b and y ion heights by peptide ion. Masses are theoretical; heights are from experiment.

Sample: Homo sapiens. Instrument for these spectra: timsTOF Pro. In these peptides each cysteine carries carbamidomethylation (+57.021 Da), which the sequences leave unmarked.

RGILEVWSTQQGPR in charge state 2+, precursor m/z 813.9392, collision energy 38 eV
272.172	999	y2
329.193	338	y3
440.298	584	b4
569.341	338	b5
668.409	799	b6
854.488	522	b7
941.520	338	b8
959.469	476	y8
1042.568	799	b9
1058.538	384	y9
1170.627	369	b10
1187.580	538	y10
1298.685	353	b11

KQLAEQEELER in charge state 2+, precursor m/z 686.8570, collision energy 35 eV
546.288	217	y4
803.389	122	y6
827.426	509	b7
932.432	122	y7
1003.469	999	y8
1116.553	490	y9
1198.595	94	b10
1244.612	122	y10

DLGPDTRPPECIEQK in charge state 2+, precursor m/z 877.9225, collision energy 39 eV
275.171	999	y2
404.214	749	y3
498.219	702	b5
599.267	172	b6
755.368	156	b7
806.371	546	y6
852.421	453	b8
1000.477	156	y8
1526.727	219	y13

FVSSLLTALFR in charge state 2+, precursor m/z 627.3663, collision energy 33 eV
247.144	326	b2
435.271	313	y3
506.309	68	y4
534.292	320	b5
607.356	999	y5
647.376	387	b6
720.440	632	y6
833.524	313	y7
920.556	272	y8
1007.588	449	y9

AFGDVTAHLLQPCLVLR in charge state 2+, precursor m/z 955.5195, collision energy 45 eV
391.161	159	b4
500.355	666	y4
662.314	174	b7
757.439	999	y6
799.373	362	b8
885.497	145	y7
998.582	565	y8
1111.666	753	y9
1153.600	174	b11

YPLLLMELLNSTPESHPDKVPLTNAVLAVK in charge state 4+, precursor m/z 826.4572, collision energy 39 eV
317.218	359	y3
374.207	256	b3
430.302	435	y4
487.292	346	b4
513.321	577	y10 2+
600.376	359	b5
600.408	320	y6
731.416	525	b6
815.499	295	y8
844.988	525	y16 2+
860.459	999	b7
958.036	833	y18 2+
973.543	525	b8
1008.560	551	y19 2+
1025.635	141	y10
1086.627	282	b9
1139.593	307	b20 2+
1165.639	141	y22 2+
1200.670	346	b10
1286.703	487	y24 2+

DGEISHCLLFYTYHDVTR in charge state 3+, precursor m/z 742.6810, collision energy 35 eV
302.098	631	b3
314.164	868	y5 2+
375.235	229	y3
395.696	426	y6 2+
400.156	303	b7 2+
415.182	385	b4
446.220	999	y7 2+
456.698	500	b8 2+
513.240	614	b9 2+
527.751	319	y8 2+
627.321	90	y5
639.273	180	b6
657.828	549	y10 2+
668.306	311	b11 2+
714.370	598	y11 2+
790.384	213	y6
794.385	344	y12 2+
799.304	328	b7
862.914	401	y13 2+
891.432	565	y7
912.388	82	b8
962.972	385	y15 2+
1026.462	352	b17 2+
1027.494	205	y16 2+
1054.495	270	y8
1172.541	418	b10

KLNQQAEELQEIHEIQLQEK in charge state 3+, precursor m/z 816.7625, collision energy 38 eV
259.153	114	y4 2+
276.155	635	y2
356.229	250	b3
404.214	239	y3
484.288	448	b4
512.775	739	y8 2+
517.298	552	y4
527.780	635	b9 2+
569.317	281	y9 2+
591.809	427	b10 2+
612.346	739	b5
633.838	479	y10 2+
645.357	364	y5
656.331	905	b11 2+
683.383	666	b6
697.867	479	y11 2+
712.873	552	b12 2+
754.409	562	y12 2+
758.441	312	y6
781.402	510	b13 2+
812.426	312	b7
818.931	448	y13 2+
845.923	510	b14 2+
883.452	520	y14 2+
887.483	562	y7
902.465	999	b15 2+
918.971	500	y15 2+
941.469	229	b8
966.495	593	b16 2+
983.000	500	y16 2+
1023.037	125	b17 2+
1024.542	270	y8
1047.029	229	y17 2+
1054.553	666	b9
1087.066	614	b18 2+
1104.051	312	y18 2+
1137.626	104	y9
1151.587	468	b19 2+
1182.611	114	b10
1311.654	427	b11
1394.727	125	y11
1424.738	104	b12

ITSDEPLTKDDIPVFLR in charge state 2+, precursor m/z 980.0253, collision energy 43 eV
288.203	403	y2
435.271	614	y3
546.241	736	b5
631.393	491	y5
643.293	350	b6
744.477	754	y6
974.531	421	y8
1102.625	894	y9
1316.757	596	y11
1328.658	999	b12

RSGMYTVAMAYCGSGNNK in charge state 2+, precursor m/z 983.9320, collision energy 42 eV
576.274	689	y6
595.266	338	b5
696.313	605	b6
736.304	859	y7
795.382	999	b7
997.459	183	b9
1068.496	183	b10
1172.482	619	y11

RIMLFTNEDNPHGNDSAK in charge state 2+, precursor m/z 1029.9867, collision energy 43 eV
420.209	856	y4
534.252	839	y5
591.273	856	y6
876.476	196	b7
939.428	803	y9
1054.455	999	y10
1120.546	660	b9
1468.700	803	b12

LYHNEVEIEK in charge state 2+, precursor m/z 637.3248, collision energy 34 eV
276.155	460	y2
389.239	302	y3
414.214	611	b3
518.282	388	y4
528.257	374	b4
617.350	367	y5
657.299	309	b5
746.393	690	y6
756.367	999	b6
860.436	568	y7
885.410	762	b7
997.495	172	y8
998.494	446	b8
1127.537	93	b9
1160.558	158	y9